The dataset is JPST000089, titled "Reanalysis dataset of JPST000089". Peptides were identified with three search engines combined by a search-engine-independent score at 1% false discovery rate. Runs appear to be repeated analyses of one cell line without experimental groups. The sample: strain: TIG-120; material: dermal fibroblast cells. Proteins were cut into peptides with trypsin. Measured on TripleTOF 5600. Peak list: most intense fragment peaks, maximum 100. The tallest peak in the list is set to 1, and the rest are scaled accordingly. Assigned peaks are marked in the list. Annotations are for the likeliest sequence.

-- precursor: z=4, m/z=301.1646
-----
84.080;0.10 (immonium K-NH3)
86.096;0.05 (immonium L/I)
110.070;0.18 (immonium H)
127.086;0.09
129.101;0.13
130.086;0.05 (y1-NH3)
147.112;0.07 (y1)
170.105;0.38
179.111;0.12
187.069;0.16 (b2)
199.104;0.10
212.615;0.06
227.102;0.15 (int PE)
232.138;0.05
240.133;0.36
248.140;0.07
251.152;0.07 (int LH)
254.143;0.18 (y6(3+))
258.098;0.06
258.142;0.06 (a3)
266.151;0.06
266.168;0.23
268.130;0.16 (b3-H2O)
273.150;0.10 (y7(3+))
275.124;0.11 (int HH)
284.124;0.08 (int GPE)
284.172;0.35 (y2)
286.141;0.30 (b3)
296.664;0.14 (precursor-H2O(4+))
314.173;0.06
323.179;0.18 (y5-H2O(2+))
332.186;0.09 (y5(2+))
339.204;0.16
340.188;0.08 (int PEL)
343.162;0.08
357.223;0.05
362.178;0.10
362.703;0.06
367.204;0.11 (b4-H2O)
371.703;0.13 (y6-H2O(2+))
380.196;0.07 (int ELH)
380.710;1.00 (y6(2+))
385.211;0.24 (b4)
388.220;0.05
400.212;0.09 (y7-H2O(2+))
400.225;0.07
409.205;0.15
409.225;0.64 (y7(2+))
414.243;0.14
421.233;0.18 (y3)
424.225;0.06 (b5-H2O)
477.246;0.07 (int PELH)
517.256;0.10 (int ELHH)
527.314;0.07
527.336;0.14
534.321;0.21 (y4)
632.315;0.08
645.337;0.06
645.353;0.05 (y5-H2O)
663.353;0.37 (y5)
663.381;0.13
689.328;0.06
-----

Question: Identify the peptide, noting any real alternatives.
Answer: EGVVGPELHHK
Confidence: almost certain